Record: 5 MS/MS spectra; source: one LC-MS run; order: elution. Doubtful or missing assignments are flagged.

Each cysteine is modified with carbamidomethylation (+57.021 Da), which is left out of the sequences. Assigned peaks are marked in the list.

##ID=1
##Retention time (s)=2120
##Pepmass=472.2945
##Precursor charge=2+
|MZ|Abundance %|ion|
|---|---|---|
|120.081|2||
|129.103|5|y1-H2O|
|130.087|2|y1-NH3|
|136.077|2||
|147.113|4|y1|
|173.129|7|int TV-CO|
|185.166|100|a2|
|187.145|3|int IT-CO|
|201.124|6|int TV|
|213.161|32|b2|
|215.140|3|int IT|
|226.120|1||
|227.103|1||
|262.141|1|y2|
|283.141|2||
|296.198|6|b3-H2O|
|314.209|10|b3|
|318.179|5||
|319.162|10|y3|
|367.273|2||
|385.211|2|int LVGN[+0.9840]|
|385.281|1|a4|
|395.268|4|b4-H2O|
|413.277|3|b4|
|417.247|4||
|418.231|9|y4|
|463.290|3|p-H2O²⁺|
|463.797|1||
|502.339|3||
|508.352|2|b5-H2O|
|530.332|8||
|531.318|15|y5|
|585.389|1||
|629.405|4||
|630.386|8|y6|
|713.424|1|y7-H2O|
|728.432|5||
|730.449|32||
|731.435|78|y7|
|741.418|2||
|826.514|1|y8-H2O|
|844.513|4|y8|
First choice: VITVLVGN[+0.9840]K (confidence 0.99)
Mods: deamidation on N8
Molecular formula: C43H78N10O13
Stretches of unproven order: none

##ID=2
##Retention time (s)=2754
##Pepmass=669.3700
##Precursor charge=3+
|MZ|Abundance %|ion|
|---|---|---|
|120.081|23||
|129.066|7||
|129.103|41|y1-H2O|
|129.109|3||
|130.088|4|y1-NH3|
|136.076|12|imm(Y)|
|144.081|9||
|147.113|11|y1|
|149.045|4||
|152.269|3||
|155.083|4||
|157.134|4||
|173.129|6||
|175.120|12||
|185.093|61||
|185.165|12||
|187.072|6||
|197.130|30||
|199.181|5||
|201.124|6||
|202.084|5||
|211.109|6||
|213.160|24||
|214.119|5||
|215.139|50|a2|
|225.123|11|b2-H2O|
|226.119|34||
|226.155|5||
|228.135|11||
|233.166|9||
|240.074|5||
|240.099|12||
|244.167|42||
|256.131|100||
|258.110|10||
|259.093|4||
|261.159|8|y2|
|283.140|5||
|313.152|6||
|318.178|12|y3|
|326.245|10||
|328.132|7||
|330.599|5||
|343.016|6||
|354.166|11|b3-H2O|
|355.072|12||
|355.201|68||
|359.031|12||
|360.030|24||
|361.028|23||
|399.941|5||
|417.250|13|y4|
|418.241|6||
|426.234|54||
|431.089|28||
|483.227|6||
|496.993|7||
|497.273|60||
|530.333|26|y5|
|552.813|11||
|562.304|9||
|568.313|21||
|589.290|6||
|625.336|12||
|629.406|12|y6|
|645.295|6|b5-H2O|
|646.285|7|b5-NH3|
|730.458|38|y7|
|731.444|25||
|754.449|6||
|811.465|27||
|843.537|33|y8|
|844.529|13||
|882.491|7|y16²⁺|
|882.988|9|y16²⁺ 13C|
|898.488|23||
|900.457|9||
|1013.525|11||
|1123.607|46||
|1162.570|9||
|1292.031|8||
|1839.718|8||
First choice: EIEQYASN[+0.9840]KVITVLVGNK (confidence 0.60); EIEQYASNKVITVLVGNK with an M+1 precursor (confidence 0.35); EIEQ[+0.9840]YASNKVITVLVGNK (confidence 0.05)

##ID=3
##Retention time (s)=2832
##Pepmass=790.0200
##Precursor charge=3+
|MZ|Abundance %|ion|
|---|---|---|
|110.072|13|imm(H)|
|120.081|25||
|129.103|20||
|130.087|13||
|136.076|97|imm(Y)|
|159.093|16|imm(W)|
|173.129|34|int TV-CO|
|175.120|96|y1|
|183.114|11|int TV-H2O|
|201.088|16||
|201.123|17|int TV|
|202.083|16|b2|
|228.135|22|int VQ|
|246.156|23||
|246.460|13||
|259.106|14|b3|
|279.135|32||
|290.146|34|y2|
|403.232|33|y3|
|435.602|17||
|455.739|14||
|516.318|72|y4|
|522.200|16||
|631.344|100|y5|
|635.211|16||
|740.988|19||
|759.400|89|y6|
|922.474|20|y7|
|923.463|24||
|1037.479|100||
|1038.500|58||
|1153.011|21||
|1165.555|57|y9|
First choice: SNGMWAHSMTVQDYQDLIDR with an M+1 precursor (confidence 0.80); SN[+0.9840]GMWAHSMTVQDYQDLIDR (confidence 0.10)

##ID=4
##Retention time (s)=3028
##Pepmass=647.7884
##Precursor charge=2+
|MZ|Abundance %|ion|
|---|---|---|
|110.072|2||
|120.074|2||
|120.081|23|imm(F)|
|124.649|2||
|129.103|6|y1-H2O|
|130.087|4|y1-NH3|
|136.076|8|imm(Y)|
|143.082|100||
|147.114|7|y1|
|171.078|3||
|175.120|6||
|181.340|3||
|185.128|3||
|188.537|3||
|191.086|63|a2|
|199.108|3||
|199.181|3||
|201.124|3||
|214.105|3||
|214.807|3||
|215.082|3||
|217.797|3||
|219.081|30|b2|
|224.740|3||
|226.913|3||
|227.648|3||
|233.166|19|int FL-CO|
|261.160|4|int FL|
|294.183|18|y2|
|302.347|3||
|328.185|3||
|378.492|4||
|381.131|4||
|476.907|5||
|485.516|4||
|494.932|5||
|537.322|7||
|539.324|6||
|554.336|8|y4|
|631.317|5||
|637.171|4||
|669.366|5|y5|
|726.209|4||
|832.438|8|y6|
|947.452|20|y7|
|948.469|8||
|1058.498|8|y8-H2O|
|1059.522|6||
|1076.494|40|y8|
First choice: SMEDYDFLFK (confidence 0.99)
Mods: none
Molecular formula: C60H83N11O19S
Stretches of unproven order: S1-M2, F7-L8

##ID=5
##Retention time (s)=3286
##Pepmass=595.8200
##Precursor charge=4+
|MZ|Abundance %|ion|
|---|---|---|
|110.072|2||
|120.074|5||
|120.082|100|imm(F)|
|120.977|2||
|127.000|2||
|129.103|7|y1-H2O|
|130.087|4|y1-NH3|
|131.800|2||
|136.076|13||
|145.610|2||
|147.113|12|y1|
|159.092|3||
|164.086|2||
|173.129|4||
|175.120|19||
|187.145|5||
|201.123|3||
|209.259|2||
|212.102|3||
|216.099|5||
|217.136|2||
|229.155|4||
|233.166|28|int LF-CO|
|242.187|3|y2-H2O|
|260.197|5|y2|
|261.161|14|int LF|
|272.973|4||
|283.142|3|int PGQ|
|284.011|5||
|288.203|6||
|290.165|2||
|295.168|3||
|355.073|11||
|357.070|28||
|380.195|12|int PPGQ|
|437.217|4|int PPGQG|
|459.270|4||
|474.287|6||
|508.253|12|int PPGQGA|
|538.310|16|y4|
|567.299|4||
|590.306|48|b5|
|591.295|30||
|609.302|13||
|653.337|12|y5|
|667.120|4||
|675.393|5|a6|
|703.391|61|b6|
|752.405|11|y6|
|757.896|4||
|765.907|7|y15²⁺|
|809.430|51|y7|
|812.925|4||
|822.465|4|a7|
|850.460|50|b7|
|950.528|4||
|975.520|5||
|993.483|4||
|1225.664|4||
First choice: RFTQGLFPPGQGATIGVDFMIK (confidence 0.90)
Mods: none
Molecular formula: C110H170N28O29S
Stretches of unproven order: R1-G5, P8-I15, F19-M20

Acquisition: Taxon: Homo sapiens. Digestion was done with trypsin. Fragment ions were generated by HCD.